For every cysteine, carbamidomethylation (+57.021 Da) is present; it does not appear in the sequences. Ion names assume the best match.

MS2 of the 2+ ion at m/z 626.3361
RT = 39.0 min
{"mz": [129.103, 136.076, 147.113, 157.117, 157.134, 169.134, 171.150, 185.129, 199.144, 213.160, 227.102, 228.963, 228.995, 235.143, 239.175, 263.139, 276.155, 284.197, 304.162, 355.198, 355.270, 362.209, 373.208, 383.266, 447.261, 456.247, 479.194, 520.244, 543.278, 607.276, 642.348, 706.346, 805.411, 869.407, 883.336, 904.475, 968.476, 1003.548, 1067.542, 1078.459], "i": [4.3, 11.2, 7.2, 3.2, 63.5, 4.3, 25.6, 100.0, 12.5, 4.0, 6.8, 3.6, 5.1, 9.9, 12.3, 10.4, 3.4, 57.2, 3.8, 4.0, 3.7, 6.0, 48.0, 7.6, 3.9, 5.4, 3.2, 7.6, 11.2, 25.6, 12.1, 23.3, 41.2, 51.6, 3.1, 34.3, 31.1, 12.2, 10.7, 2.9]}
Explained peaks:
mz,ion
147.113,y1
276.155,y2
373.208,y3
520.244,y4
607.276,y5
706.346,y6
869.407,y7
968.476,y8
1067.542,y9
185.129,b2
284.197,b3
383.266,b4
129.103,y1-H2O
355.198,y3-H2O
456.247,y4-CH4SO
543.278,y5-CH4SO
642.348,y6-CH4SO
805.411,y7-CH4SO
904.475,y8-CH4SO
1003.548,y9-CH4SO
157.134,a2
355.270,a4
171.150,int(VV-CO)
199.144,int(VV)
213.160,int(LV)
227.102,int(PE)
235.143,int(VY-CO)
263.139,int(VY)
362.209,int(VVY)
136.076,imm(Y)
Peptide call: ALVVYVSM[+15.9949]PEK
Confidence: confident, 99%
Modifications: oxidation on M8 | Chemical formula: C57H94N12O17S | Mass error: -0.3 ppm | Intensity explained: 93% | Bond coverage: 9 of 10 | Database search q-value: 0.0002 | Measured neutral mass: 1250.658 Da | Residues the ladder does not order: A1-L2

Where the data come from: Sample details: organism: Metallosphaera javensis; material: whole cells; treatment: none (host monoculture). Digestion was done with trypsin. MS2 spectra: HCD, acquired on Orbitrap Exploris 480.